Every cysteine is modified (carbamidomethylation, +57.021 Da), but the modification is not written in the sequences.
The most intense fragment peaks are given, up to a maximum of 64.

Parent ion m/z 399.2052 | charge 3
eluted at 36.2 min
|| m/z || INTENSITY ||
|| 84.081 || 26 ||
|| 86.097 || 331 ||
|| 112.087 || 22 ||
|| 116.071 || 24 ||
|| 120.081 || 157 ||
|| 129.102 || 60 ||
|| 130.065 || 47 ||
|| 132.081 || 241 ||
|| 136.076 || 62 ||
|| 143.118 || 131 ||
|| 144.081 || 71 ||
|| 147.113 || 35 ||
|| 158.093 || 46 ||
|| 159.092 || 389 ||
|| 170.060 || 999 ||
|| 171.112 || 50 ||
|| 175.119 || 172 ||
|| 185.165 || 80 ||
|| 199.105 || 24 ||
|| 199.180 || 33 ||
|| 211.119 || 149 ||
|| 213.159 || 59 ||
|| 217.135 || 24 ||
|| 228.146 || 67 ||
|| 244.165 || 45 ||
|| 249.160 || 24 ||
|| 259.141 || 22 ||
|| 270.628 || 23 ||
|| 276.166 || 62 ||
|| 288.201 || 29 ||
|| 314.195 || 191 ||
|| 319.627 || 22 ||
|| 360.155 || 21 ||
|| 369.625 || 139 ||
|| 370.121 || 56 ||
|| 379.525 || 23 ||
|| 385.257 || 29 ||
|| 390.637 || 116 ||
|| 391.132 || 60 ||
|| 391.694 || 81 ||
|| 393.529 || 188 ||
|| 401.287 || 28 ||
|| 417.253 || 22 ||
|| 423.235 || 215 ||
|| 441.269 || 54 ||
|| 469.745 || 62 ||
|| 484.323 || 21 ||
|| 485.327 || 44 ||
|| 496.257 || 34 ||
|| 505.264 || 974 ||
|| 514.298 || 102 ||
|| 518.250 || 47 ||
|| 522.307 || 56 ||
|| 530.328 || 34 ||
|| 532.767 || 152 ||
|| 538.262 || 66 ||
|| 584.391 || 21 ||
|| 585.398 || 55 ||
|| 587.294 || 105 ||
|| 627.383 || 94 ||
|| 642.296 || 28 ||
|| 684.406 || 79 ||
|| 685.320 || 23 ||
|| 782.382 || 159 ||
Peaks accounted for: 175.119 -> y1 | 276.166 -> y2 | 423.235 -> y3 | 538.262 -> y4 | 782.382 -> y6 | 391.694 -> y6++ | 469.745 -> y7++ | 505.264 -> y8++ | 158.093 -> y1-NH3 | 259.141 -> y2-NH3 | 496.257 -> y8-H2O++ | 199.105 -> b3-NH3++ | 393.529 -> precursor-NH3+++ | 360.155 -> int(PFD) | 112.087 -> imm. R-NH3 | 120.081 -> imm. F | 159.092 -> imm. W
Peptide call: WARPFDFTR (very strong, 99%)
Formula: C57H78N16O13
Matched intensity: 39%
Backbone bonds with an ion: 7 of 8
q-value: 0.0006
Source protein: Serpin domain-containing protein (PSYICH_LOCUS5996, A0A9P0CN97)
Species: Psylliodes chrysocephalus
Precursor neutral mass: 1194.594 Da
Order not fixed by the main ion series: P4-F5

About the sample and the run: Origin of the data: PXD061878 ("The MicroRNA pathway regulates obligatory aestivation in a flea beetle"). Source organism: Psylliodes chrysocephalus. The sample: material: whole body, adult females (pool of 4). Proteins were subjected to digestion with trypsin. MS/MS on Q Exactive, fragmentation by HCD.